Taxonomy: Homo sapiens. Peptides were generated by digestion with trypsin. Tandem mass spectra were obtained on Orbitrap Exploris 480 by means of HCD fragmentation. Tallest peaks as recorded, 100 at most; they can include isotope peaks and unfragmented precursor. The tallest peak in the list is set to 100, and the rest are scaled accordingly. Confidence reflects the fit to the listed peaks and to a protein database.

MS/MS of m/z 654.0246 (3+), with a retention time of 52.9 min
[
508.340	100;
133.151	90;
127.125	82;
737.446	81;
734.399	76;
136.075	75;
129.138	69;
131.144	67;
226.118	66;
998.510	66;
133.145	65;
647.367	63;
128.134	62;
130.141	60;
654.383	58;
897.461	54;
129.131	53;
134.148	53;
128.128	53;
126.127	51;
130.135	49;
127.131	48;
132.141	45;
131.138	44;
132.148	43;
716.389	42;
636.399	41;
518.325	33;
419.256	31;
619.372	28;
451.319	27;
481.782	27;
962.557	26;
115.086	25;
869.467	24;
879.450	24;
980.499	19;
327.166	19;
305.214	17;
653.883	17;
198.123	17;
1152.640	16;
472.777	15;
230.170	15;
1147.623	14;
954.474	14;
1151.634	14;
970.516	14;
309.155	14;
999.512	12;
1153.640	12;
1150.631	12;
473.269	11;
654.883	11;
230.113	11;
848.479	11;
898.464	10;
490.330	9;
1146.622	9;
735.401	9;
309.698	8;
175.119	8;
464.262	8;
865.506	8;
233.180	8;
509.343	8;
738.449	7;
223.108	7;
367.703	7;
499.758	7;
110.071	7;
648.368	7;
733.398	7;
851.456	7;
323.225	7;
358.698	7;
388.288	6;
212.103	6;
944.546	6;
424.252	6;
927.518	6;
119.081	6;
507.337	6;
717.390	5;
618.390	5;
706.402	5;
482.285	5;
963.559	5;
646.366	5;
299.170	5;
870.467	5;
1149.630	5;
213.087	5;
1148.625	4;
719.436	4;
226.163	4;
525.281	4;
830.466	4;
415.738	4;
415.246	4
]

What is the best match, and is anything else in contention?
[TMTpro]-NVESYTPQTQGK[TMTpro] - 99%

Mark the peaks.
126.13 [reporter ion], 127.13 [reporter ion], 127.13 [reporter ion], 128.13 [reporter ion], 128.13 [reporter ion], 129.13 [reporter ion], 129.14 [reporter ion], 130.14 [reporter ion], 130.14 [reporter ion], 131.14 [reporter ion], 131.14 [reporter ion], 132.14 [reporter ion], 132.15 [reporter ion], 133.15 [reporter ion], 133.15 [reporter ion], 134.15 [reporter ion], 136.08 [immonium Y], 198.12 [internal-PQ-CO], 212.10 [internal-QT-H2O], 226.12 [internal-PQ], 226.16 [y1++], 230.11 [internal-QT], 305.21 [cleaved tag], 309.16 [internal-TPQ-H2O], 327.17 [internal-TPQ], 419.26 [b1], 424.25 [y5-H2O++], 451.32 [y1], 472.78 [y6-H2O++], 473.27 [y6-NH3++], 481.78 [y6++], 482.29 [y6++ M+1], 490.33 [a2], 508.34 [y2], 509.34 [y2 M+1], 518.33 [b2], 618.39 [y3-H2O], 619.37 [a3], 636.40 [y3], 647.37 [b3], 648.37 [b3 M+1], 706.40 [a4], 716.39 [b4-H2O], 717.39 [b4-H2O M+1], 719.44 [y4-H2O], 734.40 [b4], 735.40 [b4 M+1], 737.45 [y4], 738.45 [y4 M+1], 848.48 [y5-NH3], 865.51 [y5], 869.47 [a5], 870.47 [a5 M+1], 879.45 [b5-H2O], 897.46 [b5], 898.46 [b5 M+1], 944.55 [y6-H2O], 962.56 [y6], 963.56 [y6 M+1], 970.52 [a6], 980.50 [b6-H2O], 998.51 [b6], 999.51 [b6 M+1]

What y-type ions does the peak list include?
y1, y2, y3, y4, y5 and y6.